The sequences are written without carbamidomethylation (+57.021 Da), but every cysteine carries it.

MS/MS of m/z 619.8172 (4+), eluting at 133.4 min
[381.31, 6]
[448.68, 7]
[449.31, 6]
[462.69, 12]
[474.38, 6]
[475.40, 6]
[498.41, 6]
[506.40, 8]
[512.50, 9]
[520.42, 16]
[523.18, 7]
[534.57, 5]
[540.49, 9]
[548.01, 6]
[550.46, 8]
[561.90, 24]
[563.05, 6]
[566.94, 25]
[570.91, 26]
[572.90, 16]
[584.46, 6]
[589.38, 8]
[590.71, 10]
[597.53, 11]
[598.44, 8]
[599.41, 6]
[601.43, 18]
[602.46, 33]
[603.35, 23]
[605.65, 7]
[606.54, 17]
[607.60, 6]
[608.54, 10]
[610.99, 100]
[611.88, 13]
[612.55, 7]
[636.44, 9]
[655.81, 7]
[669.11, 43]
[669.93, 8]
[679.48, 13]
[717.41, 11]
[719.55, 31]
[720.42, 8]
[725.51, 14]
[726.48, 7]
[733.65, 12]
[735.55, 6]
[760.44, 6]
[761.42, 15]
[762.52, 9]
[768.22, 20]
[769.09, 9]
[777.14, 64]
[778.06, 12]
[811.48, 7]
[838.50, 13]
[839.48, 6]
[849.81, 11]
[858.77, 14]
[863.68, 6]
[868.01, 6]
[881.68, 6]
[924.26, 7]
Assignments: 462.69 (b7^2) | 498.41 (y4) | 520.42 (b8^2) | 540.49 (y9^2) | 570.91 (b9^2) | 572.90 (y15^3) | 669.11 (y12^2) | 719.55 (y13^2) | 725.51 (y6) | 726.48 (y6 isotope) | 761.42 (b6) | 762.52 (b6 isotope) | 777.14 (y14^2) | 838.50 (y7) | 839.48 (y7 isotope) | 858.77 (y15^2)
Shortlist:
  LFHTN(+0.98)FYDTVGTIQLINDHVK | 0.85
Modifications: deamidation on N5
Molecular formula: C114H170N28O34
Monoisotopic mass: 2475.2434 Da
Mass error: -1.5 ppm
Matched intensity: 34%
Backbone bonds with an ion: 8 of 20
Protein: Kallistatin (SERPINA4, P29622)
Organism: Homo sapiens
Precursor neutral mass: 2475.240 Da

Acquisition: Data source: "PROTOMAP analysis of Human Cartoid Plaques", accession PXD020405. The sample was prepared from Homo sapiens. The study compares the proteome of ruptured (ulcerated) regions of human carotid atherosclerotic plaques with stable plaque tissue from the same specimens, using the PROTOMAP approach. Experimental condition: material: carotid atherosclerotic plaque tissue; clinical group: carotid atherosclerosis; method: SDS-PAGE in-gel tryptic digest, label-free LC-MS/MS; fraction: gel band 1. Enzyme used for proteolysis: trypsin. Peptides were fragmented with CID. Fragment m/z values are accurate only to about 0.5.